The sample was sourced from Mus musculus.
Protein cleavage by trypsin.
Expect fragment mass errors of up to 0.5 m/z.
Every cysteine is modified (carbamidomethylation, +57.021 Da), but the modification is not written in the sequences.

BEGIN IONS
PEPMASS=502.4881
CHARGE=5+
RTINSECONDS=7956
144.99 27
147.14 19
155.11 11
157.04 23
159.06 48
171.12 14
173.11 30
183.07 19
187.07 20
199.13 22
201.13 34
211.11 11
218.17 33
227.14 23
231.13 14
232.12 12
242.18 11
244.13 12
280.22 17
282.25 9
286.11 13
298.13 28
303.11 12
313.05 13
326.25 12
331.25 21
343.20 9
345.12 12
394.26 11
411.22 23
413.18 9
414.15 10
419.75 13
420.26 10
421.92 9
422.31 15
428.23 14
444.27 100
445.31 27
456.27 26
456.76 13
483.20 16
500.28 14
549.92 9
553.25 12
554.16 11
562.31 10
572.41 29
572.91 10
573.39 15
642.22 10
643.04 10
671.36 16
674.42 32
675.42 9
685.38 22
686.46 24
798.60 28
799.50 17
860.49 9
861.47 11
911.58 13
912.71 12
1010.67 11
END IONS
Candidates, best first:
  AAPLSLCALTAVDQSVLLLKPEAK, 0.90
PTMs: only the fixed ones | Formula: C112H194N28O34S | Calculated monoisotopic mass: 2507.4033 Da | Share of listed intensity explained: 32% | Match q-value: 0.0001 | Protein match: Pregnancy zone protein (Pzp, Q61838) | Position in protein: 588-611 | Organism: Mus musculus
Annotated peaks:
147.14	y1
201.13	y2-NH3
218.17	y2
343.20	y6++
422.31	b5-H2O
444.27	y4
445.31	y4 isotope
456.27	y8++
572.41	y5
685.38	y6 or a7
798.60	y7
911.58	y8
1010.67	y9